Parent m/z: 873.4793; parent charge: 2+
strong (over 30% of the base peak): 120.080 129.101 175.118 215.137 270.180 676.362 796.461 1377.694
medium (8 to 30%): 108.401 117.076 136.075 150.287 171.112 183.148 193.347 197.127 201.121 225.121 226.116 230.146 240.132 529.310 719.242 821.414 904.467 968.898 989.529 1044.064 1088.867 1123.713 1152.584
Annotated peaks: 175.12: y1 +R | 529.31: y5 | 676.36: y6 +F | 1152.58: y10 | 1377.69: y12 +PQ | 171.11: b2 +LG | 270.18: b3 +V | 120.08: imm(F) | 136.08: imm(Y)
First choice: LGVVPQEAYLFPGTVR, 90%
PTMs: none; Chemical formula: C82H128N20O22; Theoretical neutral mass: 1744.9512 Da; Bond coverage: 7 of 15; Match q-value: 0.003; Protein: ABC transporter protein, ATP-binding component (SCO2763, Q9RDG5); Residues: 1070-1085

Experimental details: Species of origin: Streptomyces coelicolor A3(2). Digestion protease: trypsin. Measured on Q Exactive (HCD).